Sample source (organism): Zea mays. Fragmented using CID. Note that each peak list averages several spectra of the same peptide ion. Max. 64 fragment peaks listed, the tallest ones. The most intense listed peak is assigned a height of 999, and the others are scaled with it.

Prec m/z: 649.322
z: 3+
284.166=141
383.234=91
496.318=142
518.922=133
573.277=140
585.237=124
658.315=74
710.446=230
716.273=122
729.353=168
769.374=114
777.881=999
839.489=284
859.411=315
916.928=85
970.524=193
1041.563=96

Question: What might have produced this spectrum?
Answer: IDYPAAC[Carbamidomethyl]NAMETLLVHK
P(correct): 0.99

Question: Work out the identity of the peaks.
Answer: 284.166: y(2), 383.234: y(3), 496.318: y(4), 710.446: y(6), 839.489: y(7), 970.524: y(8), 1041.563: y(9), 658.315: y(11)²⁺, 729.353: y(13)²⁺, 777.881: y(14)²⁺, 518.922: y(14)³⁺, 859.411: y(15)²⁺, 573.277: y(15)³⁺, 916.928: y(16)²⁺, 769.374: y(14)-NH3²⁺, 585.237: internal PAAC[Carbamidomethyl]NA